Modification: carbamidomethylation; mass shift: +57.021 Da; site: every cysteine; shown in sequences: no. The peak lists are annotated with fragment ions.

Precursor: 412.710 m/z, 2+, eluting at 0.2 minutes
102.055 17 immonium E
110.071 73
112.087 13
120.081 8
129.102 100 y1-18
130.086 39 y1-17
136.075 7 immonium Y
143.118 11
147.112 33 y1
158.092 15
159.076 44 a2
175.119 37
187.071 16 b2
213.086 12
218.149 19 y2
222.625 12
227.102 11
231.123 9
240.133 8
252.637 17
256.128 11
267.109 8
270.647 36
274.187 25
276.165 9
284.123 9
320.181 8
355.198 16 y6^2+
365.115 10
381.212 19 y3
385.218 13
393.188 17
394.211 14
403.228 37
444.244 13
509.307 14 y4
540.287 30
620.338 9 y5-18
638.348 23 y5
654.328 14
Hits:
1) DAEKYAK (99%)
Chemical formula: C36H57N9O13
Monoisotopic mass: 823.4076 Da
Matched intensity: 43%
Bonds covered: 6 of 6
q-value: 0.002
Source protein: Heat shock protein 75 kDa, mitochondrial (TRAP1, Q12931)
Order not fixed by the main ion series: none

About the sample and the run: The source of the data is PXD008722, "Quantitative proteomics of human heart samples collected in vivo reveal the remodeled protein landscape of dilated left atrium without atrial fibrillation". The sample comes from Homo sapiens. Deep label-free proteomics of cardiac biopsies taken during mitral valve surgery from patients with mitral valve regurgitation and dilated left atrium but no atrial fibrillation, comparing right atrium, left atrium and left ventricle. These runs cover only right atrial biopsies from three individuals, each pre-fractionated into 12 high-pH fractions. Cleaved with trypsin. These are HCD spectra acquired on Q Exactive.